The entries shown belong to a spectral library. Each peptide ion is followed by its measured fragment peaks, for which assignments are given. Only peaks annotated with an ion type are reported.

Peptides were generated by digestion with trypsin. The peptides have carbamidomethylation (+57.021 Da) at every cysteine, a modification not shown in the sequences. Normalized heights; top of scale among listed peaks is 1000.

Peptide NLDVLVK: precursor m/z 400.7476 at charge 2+
-----
129.102: 383 [y1-H2O]
130.086: 311 [y1-NH3]
147.113: 702 [y1]
185.165: 82 [internal-VL-CO]
187.107: 105 [internal-DV-CO]
200.139: 1000 [a2]
201.123: 82 [internal-LD-CO]
211.107: 58 [b2-NH3]
213.159: 108 [internal-VL]
215.102: 262 [internal-DV]
228.134: 119 [b2]
228.170: 77 [y2-H2O]
229.118: 39 [internal-LD]
246.181: 500 [y2]
328.186: 548 [internal-LDV]
343.160: 45 [b3]
359.264: 323 [y3]
427.254: 53 [internal-DVLV]
441.270: 38 [internal-LDVL]
442.230: 36 [b4]
458.333: 293 [y4]
555.351: 31 [y5-H2O]
573.359: 752 [y5]
686.441: 160 [y6]
-----
Assignment confidence: 0.99

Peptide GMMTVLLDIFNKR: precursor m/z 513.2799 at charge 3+
-----
104.053: 272 [Imm-M]
120.081: 102 [Imm-F]
161.074: 701 [a2]
173.128: 445 [internal-TV-CO]
175.119: 323 [y1]
185.164: 114 [internal-VL-CO]
189.069: 334 [b2]
201.123: 332 [internal-TV]
205.100: 103 [internal-MT-CO]
213.159: 111 [internal-VL]
215.084: 163 [internal-MT-H2O]
233.094: 101 [internal-MT]
314.152: 273 [internal-MTV-H2O]
314.206: 101 [internal-TVL]
332.163: 81 [internal-MTV]
342.202: 83 [internal-LLD]
417.254: 96 [y3]
453.263: 169 [y7²⁺]
509.805: 349 [y8²⁺]
564.324: 549 [y4]
609.860: 103 [y10²⁺]
677.407: 437 [y5]
792.432: 1000 [y6]
905.517: 866 [y7]
1018.600: 598 [y8]
1117.660: 120 [y9]
-----
Assignment confidence: 0.99

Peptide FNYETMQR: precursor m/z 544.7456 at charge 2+
-----
120.081: 1000 [Imm-F]
136.076: 208 [Imm-Y]
175.119: 283 [y1]
234.123: 70 [a2]
245.092: 169 [b2-NH3]
262.119: 351 [b2]
286.153: 141 [y2-NH3]
303.177: 76 [y2]
417.191: 43 [y3-NH3]
434.218: 117 [y3]
535.266: 534 [y4]
646.296: 94 [y5-H2O]
664.308: 409 [y5]
827.371: 751 [y6]
924.387: 103 [y7-NH3]
941.412: 206 [y7]
-----
Assignment confidence: 0.99

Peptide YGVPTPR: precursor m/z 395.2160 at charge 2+
-----
136.076: 365 [Imm-Y]
158.092: 16 [y1-NH3]
171.112: 29 [internal-PT-CO]
175.119: 94 [y1]
181.097: 13 [internal-PT-H2O]
193.097: 76 [a2]
197.128: 27 [internal-VP]
199.107: 26 [internal-PT]
221.092: 452 [b2]
235.639: 185 [y4²⁺]
255.145: 138 [y2-NH3]
272.171: 112 [y2]
320.160: 15 [b3]
373.219: 57 [y3]
452.261: 204 [y4-H2O]
470.271: 1000 [y4]
569.339: 49 [y5]
626.361: 260 [y6]
-----
Assignment confidence: 0.99